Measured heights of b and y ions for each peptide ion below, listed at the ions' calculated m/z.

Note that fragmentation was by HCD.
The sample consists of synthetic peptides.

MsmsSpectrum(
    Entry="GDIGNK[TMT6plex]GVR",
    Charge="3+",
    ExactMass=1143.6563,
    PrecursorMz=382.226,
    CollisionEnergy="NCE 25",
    peak_list=[(173.056, 40, "b_2"), (175.119, 60, "y_1"), (286.140, 10, "b_3"), (331.209, 70, "y_3"), (344.737, 50, "y_4++"), (401.758, 140, "y_5++"), (430.269, 999, "y_6++"), (486.811, 360, "y_7++")]
)

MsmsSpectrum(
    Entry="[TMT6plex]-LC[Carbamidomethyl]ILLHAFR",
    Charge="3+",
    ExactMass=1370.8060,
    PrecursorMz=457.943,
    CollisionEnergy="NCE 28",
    peak_list=[(175.119, 80, "y_1"), (265.645, 669, "y_4++"), (322.187, 280, "y_2"), (343.254, 60, "b_1"), (378.729, 60, "y_6++"), (393.224, 549, "y_3"), (435.271, 10, "y_7++"), (490.302, 130, "b_6++"), (503.285, 490, "b_2"), (515.287, 20, "y_8++"), (525.820, 50, "b_7++"), (530.283, 999, "y_4"), (616.369, 759, "b_3"), (643.367, 589, "y_5"), (729.453, 639, "b_4"), (756.452, 140, "y_6"), (842.537, 330, "b_5"), (1029.566, 10, "y_8")]
)

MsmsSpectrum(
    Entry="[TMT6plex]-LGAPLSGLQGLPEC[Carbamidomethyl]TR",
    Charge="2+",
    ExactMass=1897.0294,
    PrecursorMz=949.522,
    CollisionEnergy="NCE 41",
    peak_list=[(175.119, 310, "y_1"), (276.167, 80, "y_2"), (343.254, 559, "b_1"), (400.276, 999, "b_2"), (436.197, 240, "y_3"), (471.313, 729, "b_3"), (565.240, 20, "y_4"), (568.366, 90, "b_4"), (662.293, 370, "y_5"), (681.450, 160, "b_5"), (768.482, 100, "b_6"), (775.377, 60, "y_6"), (825.503, 220, "b_7"), (832.398, 160, "y_7"), (938.587, 80, "b_8"), (960.457, 80, "y_8"), (1066.646, 70, "b_9"), (1073.541, 40, "y_9"), (1123.667, 120, "b_10"), (1130.562, 100, "y_10"), (1217.594, 120, "y_11"), (1236.751, 20, "b_11"), (1330.678, 50, "y_12"), (1427.731, 270, "y_13"), (1498.768, 40, "y_14"), (1555.790, 130, "y_15")]
)

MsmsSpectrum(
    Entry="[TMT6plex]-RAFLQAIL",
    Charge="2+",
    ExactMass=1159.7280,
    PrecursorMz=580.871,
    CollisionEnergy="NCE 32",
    peak_list=[(132.102, 40, "y_1"), (245.186, 90, "y_2"), (359.234, 40, "b_4++"), (386.271, 10, "b_1"), (423.263, 410, "b_5++"), (444.282, 10, "y_4"), (458.782, 999, "b_6++"), (515.324, 809, "b_7++"), (604.377, 20, "b_3"), (717.461, 30, "b_4"), (845.519, 70, "b_5"), (916.557, 220, "b_6"), (1029.641, 30, "b_7")]
)

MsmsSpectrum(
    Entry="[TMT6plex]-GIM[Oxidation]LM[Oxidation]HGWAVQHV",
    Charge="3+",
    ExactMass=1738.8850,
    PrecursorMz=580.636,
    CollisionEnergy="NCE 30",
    peak_list=[(118.086, 20, "y_1"), (255.145, 999, "y_2"), (383.204, 100, "y_3"), (400.276, 70, "b_2"), (467.238, 220, "y_8++"), (472.748, 150, "b_6++"), (482.272, 90, "y_4"), (501.259, 330, "b_7++"), (547.311, 240, "b_3"), (553.309, 340, "y_5"), (594.299, 330, "b_8++"), (597.298, 30, "y_10++"), (629.817, 729, "b_9++"), (660.395, 240, "b_4"), (679.352, 759, "b_10++"), (739.389, 150, "y_6"), (743.381, 849, "b_11++"), (796.410, 310, "y_7"), (807.431, 150, "b_5"), (811.910, 30, "b_12++"), (933.469, 160, "y_8")]
)

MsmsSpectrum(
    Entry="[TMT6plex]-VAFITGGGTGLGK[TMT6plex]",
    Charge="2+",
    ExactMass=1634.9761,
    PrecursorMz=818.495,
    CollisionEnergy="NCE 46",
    peak_list=[(329.239, 809, "b_1"), (376.276, 150, "y_1"), (400.276, 999, "b_2"), (433.297, 250, "y_2"), (546.381, 70, "y_3"), (547.344, 569, "b_3"), (603.403, 100, "y_4"), (660.428, 100, "b_4"), (704.450, 40, "y_5"), (761.476, 60, "b_5"), (818.493, 50, "y_7"), (875.519, 70, "b_7"), (932.540, 20, "b_8"), (976.562, 40, "y_9"), (1090.609, 10, "b_10")]
)